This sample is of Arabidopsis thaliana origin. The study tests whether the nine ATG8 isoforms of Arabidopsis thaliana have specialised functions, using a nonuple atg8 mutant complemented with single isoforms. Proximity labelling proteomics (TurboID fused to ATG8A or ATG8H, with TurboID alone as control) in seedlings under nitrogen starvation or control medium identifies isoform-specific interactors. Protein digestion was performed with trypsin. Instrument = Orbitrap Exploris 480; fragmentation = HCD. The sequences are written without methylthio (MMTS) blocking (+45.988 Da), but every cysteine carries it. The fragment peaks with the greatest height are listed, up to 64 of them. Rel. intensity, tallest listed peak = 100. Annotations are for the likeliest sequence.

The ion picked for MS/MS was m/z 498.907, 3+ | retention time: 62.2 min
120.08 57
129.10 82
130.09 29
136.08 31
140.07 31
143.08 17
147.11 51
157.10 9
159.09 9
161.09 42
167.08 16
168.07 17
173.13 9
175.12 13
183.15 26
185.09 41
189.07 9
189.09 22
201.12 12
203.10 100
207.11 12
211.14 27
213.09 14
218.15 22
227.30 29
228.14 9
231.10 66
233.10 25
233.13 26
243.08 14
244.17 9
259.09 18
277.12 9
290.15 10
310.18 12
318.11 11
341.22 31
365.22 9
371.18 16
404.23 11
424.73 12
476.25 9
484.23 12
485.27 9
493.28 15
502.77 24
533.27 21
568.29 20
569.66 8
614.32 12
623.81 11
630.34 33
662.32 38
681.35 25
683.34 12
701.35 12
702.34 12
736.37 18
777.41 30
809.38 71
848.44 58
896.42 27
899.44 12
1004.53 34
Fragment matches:
120.08: imm F
129.10: y1-H2O
130.09: y1-NH3
147.11: y1
201.12: y2-NH3
203.10: a2
213.09: b2-H2O
218.15: y2
228.14: int(GVA)
231.10: b2
318.11: int(EMG)
365.22: y3
424.73: y7(2+)
476.25: y4-NH3
484.23: int(AFHQ)
493.28: y4
502.77: y9(2+)
568.29: y10(2+)
623.81: y11-H2O(2+)
630.34: y5
777.41: y6
848.44: y7
1004.53: y9
Match: TEEMGVAFHQFAK
How sure: 99%
Mods: none | Chemical formula: C67H99N17O20S | Calculated monoisotopic mass: 1493.6973 Da | Matched intensity: 47% | Cleavages seen: 10 of 12 | Measured neutral mass: 1493.699 Da | Order not shown by the fragments: T1-E2, G5-V6